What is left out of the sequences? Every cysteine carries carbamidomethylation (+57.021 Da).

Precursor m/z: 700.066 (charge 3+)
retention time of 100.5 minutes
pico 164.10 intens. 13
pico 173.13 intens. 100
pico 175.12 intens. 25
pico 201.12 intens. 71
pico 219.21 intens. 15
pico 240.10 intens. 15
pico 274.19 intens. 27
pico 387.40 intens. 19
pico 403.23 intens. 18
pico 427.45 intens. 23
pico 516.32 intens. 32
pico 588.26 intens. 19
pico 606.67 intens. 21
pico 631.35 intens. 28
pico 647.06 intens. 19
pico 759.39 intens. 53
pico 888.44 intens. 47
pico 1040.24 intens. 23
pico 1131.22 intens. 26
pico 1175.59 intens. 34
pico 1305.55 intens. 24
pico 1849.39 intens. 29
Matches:
  SIILALQALSSLEQDIEVR - 0.99
Elemental formula: C92H160N24O31
Cleavages seen: 7 of 18
Residues whose order the peaks leave open: S1-I2, I3-L9, S10-L12, E13-D15
Peak labels: 175.12: y1, 274.19: y2, 403.23: y3, 516.32: y4, 888.44: y7, 1175.59: y10, 201.12: b2, 173.13: a2

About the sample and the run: Proteins were cut into peptides with trypsin. Fragmentation method: HCD.